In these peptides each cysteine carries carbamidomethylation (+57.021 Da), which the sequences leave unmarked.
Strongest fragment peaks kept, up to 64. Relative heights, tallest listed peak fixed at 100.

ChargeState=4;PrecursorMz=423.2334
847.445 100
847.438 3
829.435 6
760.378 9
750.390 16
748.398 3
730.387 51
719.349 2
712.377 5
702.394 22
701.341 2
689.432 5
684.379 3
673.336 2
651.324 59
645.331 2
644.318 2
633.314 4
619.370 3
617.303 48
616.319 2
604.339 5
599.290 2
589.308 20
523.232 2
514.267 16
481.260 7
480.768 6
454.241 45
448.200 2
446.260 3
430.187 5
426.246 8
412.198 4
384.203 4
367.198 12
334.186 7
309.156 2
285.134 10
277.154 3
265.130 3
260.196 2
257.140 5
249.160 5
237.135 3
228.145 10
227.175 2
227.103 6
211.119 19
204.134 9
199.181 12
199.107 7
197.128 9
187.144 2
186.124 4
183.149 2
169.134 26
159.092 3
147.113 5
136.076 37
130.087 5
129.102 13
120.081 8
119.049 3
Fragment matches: 120.081 -> Imm-F, 129.102 -> y1-H2O, 130.087 -> y1-NH3, 136.076 -> Imm-Y, 147.113 -> y1, 169.134 -> internal PV-CO, 186.124 -> y2-H2O, 197.128 -> internal PV, 199.107 -> internal PE-CO, 199.181 -> internal LI-CO, 204.134 -> y2, 211.119 -> b2-NH3, 227.103 -> internal PE, 227.175 -> internal LI, 228.145 -> b2, 237.135 -> internal VH, 249.160 -> internal YL-CO, 257.140 -> internal HF-CO, 277.154 -> internal YL, 285.134 -> internal HF, 309.156 -> b5 2+, 334.186 -> internal PVH, 367.198 -> y3, 384.203 -> internal VHF, 426.246 -> a4, 448.200 -> internal HFY, 454.241 -> b4, 480.768 -> y8 2+, 514.267 -> y4, 589.308 -> a5, 599.290 -> b5-H2O, 617.303 -> b5, 644.318 -> internal PVHFY, 651.324 -> y5, 701.341 -> internal PVHFYG, 702.394 -> a6, 712.377 -> b6-H2O, 730.387 -> b6, 750.390 -> y6, 847.445 -> y7
ID: ARPEYLIPVHFYGK - near certain
Modified residues: none; Elemental formula: C82H120N20O19; Intensity explained: 88%; From protein: Alpha-1,4 glucan phosphorylase (NEMVEDRAFT_v1g246875, A7SR65); Residues: 195-208; Species: Nematostella vectensis; Order taken from the database: A1-R2, P3-E4

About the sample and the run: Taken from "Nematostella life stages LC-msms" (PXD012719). The sample originates from Nematostella vectensis. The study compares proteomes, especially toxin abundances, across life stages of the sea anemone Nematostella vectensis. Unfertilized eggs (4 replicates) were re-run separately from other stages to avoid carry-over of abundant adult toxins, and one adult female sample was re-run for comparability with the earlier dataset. Proteolysis was carried out with trypsin. The data come from Q Exactive. These are deconvoluted peaks, so an ion of higher charge, the precursor included, can appear at its 1+ m/z.